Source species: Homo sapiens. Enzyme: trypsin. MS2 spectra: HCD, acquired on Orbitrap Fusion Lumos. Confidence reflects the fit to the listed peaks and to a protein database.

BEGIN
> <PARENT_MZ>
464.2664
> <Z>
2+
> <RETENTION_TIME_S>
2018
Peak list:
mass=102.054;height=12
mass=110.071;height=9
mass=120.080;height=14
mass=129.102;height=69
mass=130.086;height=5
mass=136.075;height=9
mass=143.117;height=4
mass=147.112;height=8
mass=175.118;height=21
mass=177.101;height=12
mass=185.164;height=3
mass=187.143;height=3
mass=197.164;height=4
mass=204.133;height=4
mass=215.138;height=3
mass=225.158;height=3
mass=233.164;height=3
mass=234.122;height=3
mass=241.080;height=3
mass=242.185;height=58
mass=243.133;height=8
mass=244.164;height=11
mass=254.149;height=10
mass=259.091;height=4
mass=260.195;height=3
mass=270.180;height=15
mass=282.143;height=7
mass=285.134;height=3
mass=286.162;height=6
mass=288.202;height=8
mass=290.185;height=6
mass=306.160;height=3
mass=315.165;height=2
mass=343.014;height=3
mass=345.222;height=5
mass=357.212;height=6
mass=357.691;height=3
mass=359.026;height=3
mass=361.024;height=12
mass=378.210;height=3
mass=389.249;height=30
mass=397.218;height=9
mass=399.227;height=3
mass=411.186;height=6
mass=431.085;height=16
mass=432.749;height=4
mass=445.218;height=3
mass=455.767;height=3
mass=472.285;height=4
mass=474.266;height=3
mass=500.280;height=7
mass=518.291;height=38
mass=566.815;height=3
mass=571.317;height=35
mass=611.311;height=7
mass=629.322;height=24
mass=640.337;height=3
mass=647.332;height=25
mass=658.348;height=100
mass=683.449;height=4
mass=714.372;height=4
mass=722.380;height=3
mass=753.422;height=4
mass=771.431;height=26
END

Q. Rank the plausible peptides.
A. [+57.0215]-VLSPEAVR (prob. 0.85)

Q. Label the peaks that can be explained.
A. 658.348: y(6), 129.102: a(1), 242.185: a(2), 571.317: y(5), 771.431: y(7), 175.118: y(1), 270.180: b(2), 102.054: immonium E, 357.212: b(3), 286.162: y(5)++, 345.222: y(3), 474.266: y(4), 640.337: y(6)-H2O

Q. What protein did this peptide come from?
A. Glutaminase kidney isoform, mitochondrial (GLS, O94925), residues 447 to 454.

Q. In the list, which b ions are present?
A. b2 and b3.